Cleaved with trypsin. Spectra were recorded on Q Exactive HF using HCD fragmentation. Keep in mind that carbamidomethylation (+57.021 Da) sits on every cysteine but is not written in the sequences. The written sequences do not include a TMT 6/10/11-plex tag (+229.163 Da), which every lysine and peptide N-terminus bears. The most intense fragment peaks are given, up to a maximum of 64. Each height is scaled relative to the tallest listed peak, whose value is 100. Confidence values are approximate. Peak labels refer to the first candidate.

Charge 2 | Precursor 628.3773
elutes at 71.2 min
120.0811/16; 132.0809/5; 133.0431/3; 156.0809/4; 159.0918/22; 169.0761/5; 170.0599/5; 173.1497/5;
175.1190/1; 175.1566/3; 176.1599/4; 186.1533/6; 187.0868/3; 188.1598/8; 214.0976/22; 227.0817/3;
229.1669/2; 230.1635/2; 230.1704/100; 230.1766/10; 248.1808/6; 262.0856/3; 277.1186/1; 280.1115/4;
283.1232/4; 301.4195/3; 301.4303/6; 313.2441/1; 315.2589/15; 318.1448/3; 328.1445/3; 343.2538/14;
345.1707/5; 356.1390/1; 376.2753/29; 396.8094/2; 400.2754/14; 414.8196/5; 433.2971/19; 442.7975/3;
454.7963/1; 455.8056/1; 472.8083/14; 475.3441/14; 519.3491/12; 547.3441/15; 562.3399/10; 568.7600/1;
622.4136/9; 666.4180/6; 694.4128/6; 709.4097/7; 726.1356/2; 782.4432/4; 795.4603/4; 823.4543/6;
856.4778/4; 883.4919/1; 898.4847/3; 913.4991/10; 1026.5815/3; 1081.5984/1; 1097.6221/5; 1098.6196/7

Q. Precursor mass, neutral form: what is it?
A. Taking the proton mass 1.00728 off the m/z and then multiplying by 2 gives 1254.740 Da.

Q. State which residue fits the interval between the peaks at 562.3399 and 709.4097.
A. gap=147.0698; residue=phenylalanine (F); residue mass=147.0684

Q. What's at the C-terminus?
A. K (lysine).

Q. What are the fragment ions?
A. 376.2753 [y1 +K] | 433.2971 [y2 +G] | 562.3399 [y3 +E] | 709.4097 [y4 +F] | 856.4778 [y5 +F] | 913.4991 [y6 +G] | 343.2538 [b1 +L] | 400.2754 [b2 +G] | 547.3441 [b3 +F] | 694.4128 [b4 +F] | 823.4543 [b5 +E] | 315.2589 [a1] | 519.3491 [a3] | 666.4180 [a4] | 795.4603 [a5] | 120.0811 [immonium F] | 230.1704 [tag ion]

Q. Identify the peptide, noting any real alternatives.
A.
1) LGFFEGK - secure

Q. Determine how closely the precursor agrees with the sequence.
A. Theory gives m/z 628.3762; the error is then +1.8 ppm.